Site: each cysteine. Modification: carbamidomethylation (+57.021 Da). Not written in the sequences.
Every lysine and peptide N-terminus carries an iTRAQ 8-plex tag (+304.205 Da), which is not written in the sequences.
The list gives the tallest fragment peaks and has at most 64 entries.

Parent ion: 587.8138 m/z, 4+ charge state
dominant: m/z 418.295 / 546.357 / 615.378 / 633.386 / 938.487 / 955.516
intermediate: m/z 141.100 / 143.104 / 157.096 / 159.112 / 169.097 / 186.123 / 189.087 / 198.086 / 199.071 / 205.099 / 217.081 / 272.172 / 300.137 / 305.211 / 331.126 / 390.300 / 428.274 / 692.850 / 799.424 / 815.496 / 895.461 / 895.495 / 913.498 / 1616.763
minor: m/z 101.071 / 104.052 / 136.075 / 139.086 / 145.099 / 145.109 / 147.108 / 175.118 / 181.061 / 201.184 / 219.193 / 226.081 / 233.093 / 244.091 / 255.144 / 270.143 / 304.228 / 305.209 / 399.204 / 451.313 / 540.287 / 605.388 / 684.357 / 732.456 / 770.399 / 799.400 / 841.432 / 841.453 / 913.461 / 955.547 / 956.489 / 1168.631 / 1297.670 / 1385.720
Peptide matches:
- IQSVTMSENVPAMVERPR (99%)
Modified residues: only the fixed ones
Calculated monoisotopic mass: 2347.2295 Da
Precursor mass error: -1.4 ppm
Share of listed intensity explained: 71%
Source protein: Pregnancy zone protein-like (PZP, A0ABI7YCX2)
Residues: 717-734
Species: Felis catus
Residues whose order the peaks leave open: T5-M6, N9-V10, P11-E15
Fragment assignments:
m/z 101.071: imm Q
m/z 104.052: imm M
m/z 169.097: PA internal
m/z 175.118: y1+
m/z 189.087: SE-CO internal
m/z 199.071: SE-H2O internal
m/z 205.099: TM-CO internal
m/z 217.081: SE internal
m/z 226.081: EN-H2O internal
m/z 233.093: TM internal
m/z 244.091: EN internal
m/z 255.144: y2-NH3+
m/z 272.172: y2+
m/z 300.137: PAM internal
m/z 305.211: intact tag
m/z 331.126: SEN internal
m/z 390.300: a1+
m/z 399.204: VPAM internal
m/z 418.295: b1+
m/z 428.274: y3+
m/z 540.287: y4-NH3+
m/z 546.357: b2+
m/z 605.388: a3+
m/z 615.378: b3-H2O+
m/z 633.386: b3+
m/z 692.850: y12++
m/z 732.456: b4+
m/z 770.399: y6-NH3+
m/z 815.496: b5-H2O+
m/z 841.432: y7-NH3+
m/z 938.487: y8-NH3+
m/z 955.516: y8+
m/z 1168.631: y10+
m/z 1297.670: y11+
m/z 1616.763: y14+

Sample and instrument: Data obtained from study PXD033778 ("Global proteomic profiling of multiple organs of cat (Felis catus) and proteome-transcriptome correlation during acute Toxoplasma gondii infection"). Derived from Felis catus. Sample details: time: 7 days post-infection. The sample was digested using trypsin. Acquired on TripleTOF 5600.